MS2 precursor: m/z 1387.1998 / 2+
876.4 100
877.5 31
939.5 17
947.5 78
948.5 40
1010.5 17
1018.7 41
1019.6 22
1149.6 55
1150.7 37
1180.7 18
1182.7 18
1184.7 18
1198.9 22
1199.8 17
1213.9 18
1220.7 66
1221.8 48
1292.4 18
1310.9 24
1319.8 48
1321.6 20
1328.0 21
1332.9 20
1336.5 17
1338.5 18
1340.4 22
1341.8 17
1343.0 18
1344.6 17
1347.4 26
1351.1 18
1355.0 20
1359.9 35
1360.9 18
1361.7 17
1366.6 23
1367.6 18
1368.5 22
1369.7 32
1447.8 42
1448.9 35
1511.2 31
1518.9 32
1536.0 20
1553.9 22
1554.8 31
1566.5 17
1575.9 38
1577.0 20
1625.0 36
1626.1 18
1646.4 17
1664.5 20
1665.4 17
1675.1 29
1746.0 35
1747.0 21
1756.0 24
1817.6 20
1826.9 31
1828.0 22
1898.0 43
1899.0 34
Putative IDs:
1. GVVISEEAATAAVQGAVAMAAPMAGLMEK (0.90)
PTMs: none; Formula: C118H201N31O39S3; Calculated mass: 2772.3860 Da; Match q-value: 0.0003; From protein: (E3-independent) E2 ubiquitin-conjugating enzyme (UBE2O, Q9C0C9); Neutral mass: 2772.385 Da; Order taken from the database: G1-A11, G15-A16, P22-K29
Marked peaks: y8 = 876.4, y8 M+1 = 877.5, y9 = 947.5, y9 M+1 = 948.5, b11-H2O = 1010.5, y10 = 1018.7, y10 M+1 = 1019.6, y11 = 1149.6, y11 M+1 = 1150.7, b13-H2O = 1180.7, y12 = 1220.7, y12 M+1 = 1221.8, y13 = 1319.8, y15 = 1447.8, y15 M+1 = 1448.9, b17-H2O = 1536.0, b17 = 1553.9, y16 = 1575.9, y16 M+1 = 1577.0, b18 = 1625.0, b18 M+1 = 1626.1, y17 = 1675.1, y18 = 1746.0, y18 M+1 = 1747.0, b19 = 1756.0, b20 = 1826.9, b20 M+1 = 1828.0, b21 = 1898.0, b21 M+1 = 1899.0

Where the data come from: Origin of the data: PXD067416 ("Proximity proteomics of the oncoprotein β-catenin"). This sample is of Homo sapiens origin. Conditions of this sample: strain: HEK293T; material: cells, streptavidin pull-down of biotinylated proteins; treatment: biotin; dose: 50 µM biotin; time: 18 h biotin labelling; medium: DMEM with 10% fetal bovine serum. Enzyme: trypsin. The fragmentation method was CID, and the measurements were made on LTQ Orbitrap Velos. The fragment scans are low resolution (about ±0.5 m/z).